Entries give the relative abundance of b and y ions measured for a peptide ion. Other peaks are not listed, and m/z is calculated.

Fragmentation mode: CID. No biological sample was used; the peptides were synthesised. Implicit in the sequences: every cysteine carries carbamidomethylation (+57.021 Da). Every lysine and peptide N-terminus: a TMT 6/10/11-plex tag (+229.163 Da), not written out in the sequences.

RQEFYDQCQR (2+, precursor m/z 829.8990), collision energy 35
386.271 4 b1+
463.208 1 y3+
514.330 4 b2+
534.769 4 b6++
573.238 11 y8++
591.267 84 y4+
598.799 2 b7++
643.372 9 b3+
678.814 1 b8++
706.294 4 y5+
742.843 14 b9++
790.441 9 b4+
869.357 2 y6+
953.504 3 b5+
1016.425 11 y7+
1068.531 100 b6+
1145.468 2 y8+
1196.590 2 b7+
1273.527 5 y9+
1484.679 6 b9+

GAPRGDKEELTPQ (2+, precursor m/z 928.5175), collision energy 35
345.177 2 y3+
358.229 4 b2+
570.848 4 b7++
611.383 5 b4+
635.369 25 b8++
668.404 1 b5+
699.891 67 b9++
701.380 3 y10++
749.907 4 y11++
756.433 58 b10++
783.431 78 b6+
785.425 30 y12++
806.957 100 b11++
855.483 12 b12++
1073.604 40 y7+
1245.652 3 y9+
1269.732 2 b8+
1398.774 4 b9+
1498.806 2 y11+
1511.858 5 b10+
1569.843 3 y12+
1612.906 11 b11+

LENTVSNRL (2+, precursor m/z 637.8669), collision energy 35
288.203 2 y2+
343.254 16 b1+
402.246 4 y3+
472.297 37 b2+
489.278 15 y4+
572.320 100 b8++
586.340 14 b3+
588.346 9 y5+
687.387 29 b4+
689.394 14 y6+
786.456 68 b5+
803.437 46 y7+
873.488 24 b6+
932.480 51 y8+
987.531 12 b7+